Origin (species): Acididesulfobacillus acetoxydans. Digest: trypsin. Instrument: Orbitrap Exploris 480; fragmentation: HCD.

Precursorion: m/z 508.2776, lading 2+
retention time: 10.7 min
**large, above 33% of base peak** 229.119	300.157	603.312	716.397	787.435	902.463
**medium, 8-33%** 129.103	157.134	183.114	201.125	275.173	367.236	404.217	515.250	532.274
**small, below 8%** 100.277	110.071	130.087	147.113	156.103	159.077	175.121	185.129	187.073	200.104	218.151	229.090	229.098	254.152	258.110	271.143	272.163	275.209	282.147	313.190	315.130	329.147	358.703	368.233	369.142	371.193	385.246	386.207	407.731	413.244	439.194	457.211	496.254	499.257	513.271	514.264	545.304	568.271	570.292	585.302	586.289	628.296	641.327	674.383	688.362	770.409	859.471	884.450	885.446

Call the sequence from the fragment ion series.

Precursor m/z 508.2776 at 2+ works out to 1014.541 Da neutral mass.

y ladder from the C-terminus, baseline water + proton = 19.018:
y1 147.113: +128.095 = K
y2 218.151: +71.038 = A
y3 275.173: +57.022 = G
y4 404.217: +129.044 = E
y5 532.274: +128.057 = Q
y6 603.312: +71.038 = A
y7 716.397: +113.085 = L/I
y8 787.435: +71.038 = A
y9 902.463: +115.028 = D
Gap between the last y ion and the whole peptide (MH+): 113.08 = L/I

b ions read from the N-terminal end; the starting point is a proton (1.007):
b2 229.119: +228.112 = a gap that could be D + L/I, or E + V, or M + P
b3 300.157: +71.038 = A
b4 413.244: +113.087 = L/I

LDALAQEGAK is the matched peptide, and its calculated mass is 1014.535 Da. Telling L from I takes more than these masses.

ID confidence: 0.99
Matched peaks:
129.103 → y1-H2O
130.087 → y1-NH3
147.113 → y1
157.134 → int(AL-CO)
159.077 → int(DA-CO)
185.129 → int(AL)
187.073 → int(DA)
200.104 → int(AQ)
201.125 → a2
218.151 → y2
229.119 → b2
258.110 → int(QE)
272.163 → a3
275.173 → y3
282.147 → b3-H2O
300.157 → b3
313.190 → int(LAQ)
315.130 → int(QEG)
329.147 → int(AQE)
358.703 → y7²⁺
371.193 → int(DALA)
385.246 → a4
386.207 → y4-H2O
404.217 → y4
413.244 → b4
514.264 → y5-H2O
515.250 → y5-NH3
532.274 → y5
585.302 → y6-H2O
586.289 → y6-NH3
603.312 → y6
716.397 → y7
770.409 → y8-NH3
787.435 → y8
884.450 → y9-H2O
885.446 → y9-H2O 13C
902.463 → y9